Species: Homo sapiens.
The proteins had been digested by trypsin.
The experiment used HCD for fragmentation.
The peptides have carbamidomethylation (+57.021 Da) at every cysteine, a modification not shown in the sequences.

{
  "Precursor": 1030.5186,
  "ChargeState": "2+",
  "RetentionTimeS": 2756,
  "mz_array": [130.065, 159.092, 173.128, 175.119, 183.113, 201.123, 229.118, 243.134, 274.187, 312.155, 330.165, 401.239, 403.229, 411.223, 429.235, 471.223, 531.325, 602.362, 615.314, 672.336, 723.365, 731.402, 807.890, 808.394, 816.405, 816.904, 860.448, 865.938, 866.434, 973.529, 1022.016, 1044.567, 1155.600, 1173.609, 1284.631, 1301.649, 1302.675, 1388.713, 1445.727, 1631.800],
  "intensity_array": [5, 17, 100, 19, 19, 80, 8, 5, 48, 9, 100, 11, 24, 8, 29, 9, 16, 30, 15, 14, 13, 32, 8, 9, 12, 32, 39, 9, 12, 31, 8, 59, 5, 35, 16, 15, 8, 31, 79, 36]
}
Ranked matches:
  SLEVWGSQEALEEAKEVR - 99%
PTMs: none | Theoretical neutral mass: 2059.0222 Da | Matched intensity: 93% | Cleavages seen: 15 of 17 | Taxon: Homo sapiens | Precursor neutral mass: 2059.023 Da | Stretches of unproven order: S1-L2, S7-Q8
Peak identities: 330.165 b3, 173.128 a2, 201.123 b2, 1445.727 y13, 1044.567 y9, 274.187 y2, 860.448 y7, 1631.800 y14, 1173.609 y10, 731.402 y6, 1388.713 y12, 973.529 y8, 602.362 y5, 429.235 b4, 403.229 y3, 175.119 y1, 183.113 b2-H2O, 159.092 imm(W), 1284.631 y11-NH3, 531.325 y4, 615.314 b5, 672.336 b6, 723.365 y13++, 866.434 y15++ isotope, 816.405 y14++, 401.239 a4, 865.938 y15++, 808.394 y14-NH3++ isotope, 312.155 b3-H2O, 411.223 b4-H2O, 229.118 internal EV, 807.890 y14-NH3++, 1155.600 y10-H2O, 243.134 internal LE